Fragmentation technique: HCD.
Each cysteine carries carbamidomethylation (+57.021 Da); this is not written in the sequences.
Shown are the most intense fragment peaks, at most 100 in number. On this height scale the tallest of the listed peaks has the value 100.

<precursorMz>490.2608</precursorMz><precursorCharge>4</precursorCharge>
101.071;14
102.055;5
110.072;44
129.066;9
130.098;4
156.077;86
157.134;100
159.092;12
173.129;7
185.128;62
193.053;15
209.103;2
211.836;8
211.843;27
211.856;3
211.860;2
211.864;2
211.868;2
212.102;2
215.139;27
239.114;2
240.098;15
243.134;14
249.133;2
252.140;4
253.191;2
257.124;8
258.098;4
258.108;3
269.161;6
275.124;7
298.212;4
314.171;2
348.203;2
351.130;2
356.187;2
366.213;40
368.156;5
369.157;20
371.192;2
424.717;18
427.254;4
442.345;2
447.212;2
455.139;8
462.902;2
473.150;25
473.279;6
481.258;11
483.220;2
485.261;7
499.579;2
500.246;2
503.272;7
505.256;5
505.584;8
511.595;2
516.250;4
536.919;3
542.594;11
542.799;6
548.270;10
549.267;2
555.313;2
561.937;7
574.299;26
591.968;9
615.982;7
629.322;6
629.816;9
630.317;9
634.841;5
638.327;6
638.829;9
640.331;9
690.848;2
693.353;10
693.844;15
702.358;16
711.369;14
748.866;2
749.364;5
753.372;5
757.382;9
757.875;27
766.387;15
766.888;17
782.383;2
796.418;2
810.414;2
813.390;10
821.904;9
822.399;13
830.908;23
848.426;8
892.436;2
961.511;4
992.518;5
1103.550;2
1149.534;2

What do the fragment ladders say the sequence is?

For the precursor at m/z 490.2608 in charge state 4+, the neutral mass is 1957.014 Da.

Stepping through the y ions from the C-terminus, beginning from water plus a proton (19.018):
y1 156.077: +137.059 = H
y2 269.161: +113.084 = L/I
y3 366.213: +97.052 = P
y4 503.272: +137.059 = H
y5 640.331: +137.059 = H
y6 711.369: +71.038 = A
y7 848.426: +137.057 = H
y8 961.511: +113.085 = L/I
Gap between the last y ion and the whole peptide (MH+): 996.51 = a gap, left open

b ions: N-terminus first, starting mass one proton (1.007):
b2 185.128: +184.121 = tentatively A + L/I, order unknown
b3 298.212: +113.084 = L/I
b4 427.254: +129.042 = E
b5 555.313: +128.059 = Q

b 555.313 plus y 961.511 differs from the neutral mass plus two protons by 442.20 = a gap, left open

From these steps alone: {184.121}LEQ{442.20}LHAHHPLH. L stands for leucine or isoleucine, which have the same mass.

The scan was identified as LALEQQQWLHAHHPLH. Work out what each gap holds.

LA accounts for the 184.121 gap (calc. 184.121).
QQW accounts for the 442.20 gap (calc. 442.196).
The peptide's calculated mass is 1957.007 Da.

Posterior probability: 0.99
Fragment assignments:
* 156.077 = y1+ +H
* 269.161 = y2+ +L
* 366.213 = y3+ +P
* 503.272 = y4+ +H
* 252.140 = y4++
* 640.331 = y5+ +H
* 711.369 = y6+ +A
* 356.187 = y6++
* 848.426 = y7+ +H
* 424.717 = y7++
* 961.511 = y8+ +L
* 481.258 = y8++
* 574.299 = y9++ +W
* 638.327 = y10++ +Q
* 702.358 = y11++ +Q
* 766.387 = y12++ +Q
* 830.908 = y13++ +E
* 591.968 = y14+++ +L
* 185.128 = b2+ +LA
* 298.212 = b3+ +L
* 427.254 = b4+ +E
* 555.313 = b5+ +Q
* 348.203 = y3-H2O+
* 485.261 = y4-H2O+
* 629.816 = y10-NH3++
* 693.844 = y11-NH3++
* 757.875 = y12-NH3++
* 821.904 = y13-H2O++
* 822.399 = y13-NH3++
* 157.134 = a2+
* 209.103 = int. HA
* 215.139 = int. LE-CO
* 240.098 = int. EQ-H2O
* 243.134 = int. LE
* 257.124 = int. QQ
* 258.108 = int. EQ
* 275.124 = int. HH
* 314.171 = int. ALE
* 371.192 = int. LEQ
* 483.220 = int. HAHH
* 101.071 = immonium Q
* 102.055 = immonium E
* 110.072 = immonium H
* 159.092 = immonium W
* 630.317 = y10-NH3++ isotope
* 638.829 = y10++ isotope
* 766.888 = y12++ isotope